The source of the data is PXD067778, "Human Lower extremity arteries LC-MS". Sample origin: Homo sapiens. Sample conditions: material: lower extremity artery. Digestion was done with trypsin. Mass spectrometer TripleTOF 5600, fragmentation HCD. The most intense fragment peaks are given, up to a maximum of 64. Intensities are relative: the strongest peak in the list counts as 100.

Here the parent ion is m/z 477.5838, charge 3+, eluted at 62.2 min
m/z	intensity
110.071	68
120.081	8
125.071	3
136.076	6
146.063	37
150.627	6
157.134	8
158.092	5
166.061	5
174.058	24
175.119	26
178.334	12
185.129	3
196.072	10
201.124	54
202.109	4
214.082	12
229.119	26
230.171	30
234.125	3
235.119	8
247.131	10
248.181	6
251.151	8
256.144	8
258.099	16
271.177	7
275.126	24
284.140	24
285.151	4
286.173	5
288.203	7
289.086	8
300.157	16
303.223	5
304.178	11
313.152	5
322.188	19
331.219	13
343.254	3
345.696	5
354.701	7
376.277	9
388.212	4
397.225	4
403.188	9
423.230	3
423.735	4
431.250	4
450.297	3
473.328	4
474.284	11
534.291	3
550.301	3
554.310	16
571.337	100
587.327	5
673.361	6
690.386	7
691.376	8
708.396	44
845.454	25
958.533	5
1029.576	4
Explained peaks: 175.119 y1; 288.203 y2; 474.284 y3; 571.337 y4; 286.173 y4++; 708.396 y5; 354.701 y5++; 845.454 y6; 423.230 y6++; 958.533 y7; 1029.576 y8; 174.058 b1; 289.086 b2; 158.092 y1-NH3; 271.177 y2-NH3; 554.310 y4-NH3; 146.063 a1; 157.134 IA-CO internal; 185.129 IA internal; 201.124 DI-CO internal; 229.119 DI internal; 235.119 HP internal; 247.131 HH-CO internal; 251.151 IH internal; 256.144 PW-CO internal; 275.126 HH internal; 284.140 PW internal; 300.157 DIA internal; 322.188 AIH internal; 388.212 IHH internal; 397.225 PWI internal; 110.071 immonium H
Peptide: (+42.01)-MDIAIHHPWIR
Est. probability: 99%
Molecular formula: C66H99N19O15S
Precursor mass error: +0.5 ppm
Intensity explained: 73%
Protein: Alpha-crystallin B chain (CRYAB, P02511)
Protein positions: 1-11
Protein's organism: Homo sapiens
Precursor neutral mass: 1429.730 Da
Order not fixed by the main ion series: none